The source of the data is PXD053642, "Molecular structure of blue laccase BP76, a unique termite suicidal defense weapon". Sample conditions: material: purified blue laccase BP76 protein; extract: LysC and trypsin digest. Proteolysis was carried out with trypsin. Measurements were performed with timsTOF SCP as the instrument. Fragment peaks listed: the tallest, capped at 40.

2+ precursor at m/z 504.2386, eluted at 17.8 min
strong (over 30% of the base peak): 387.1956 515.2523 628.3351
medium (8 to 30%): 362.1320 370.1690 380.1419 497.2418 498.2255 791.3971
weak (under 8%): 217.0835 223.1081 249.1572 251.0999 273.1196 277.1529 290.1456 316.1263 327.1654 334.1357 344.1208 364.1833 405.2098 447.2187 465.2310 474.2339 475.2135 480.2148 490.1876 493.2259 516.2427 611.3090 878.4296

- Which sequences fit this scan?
  ESYLQPDR
Chance of being right: 99%
Not ruled out: none found

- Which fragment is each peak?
  217.0835 b2+, 223.1081 int(SY-CO), 249.1572 int(YL-CO), 251.0999 int(SY), 273.1196 y2-NH3+, 277.1529 int(YL), 290.1456 y2+, 362.1320 b3-H2O+, 364.1833 int(SYL), 370.1690 y3-NH3+, 380.1419 b3+, 387.1956 y3+, 405.2098 int(YLQ), 465.2310 a4+, 475.2135 b4-H2O+, 493.2259 b4+, 497.2418 y4-H2O+, 498.2255 y4-NH3+, 515.2523 y4+, 611.3090 y5-NH3+, 628.3351 y5+, 791.3971 y6+, 878.4296 y7+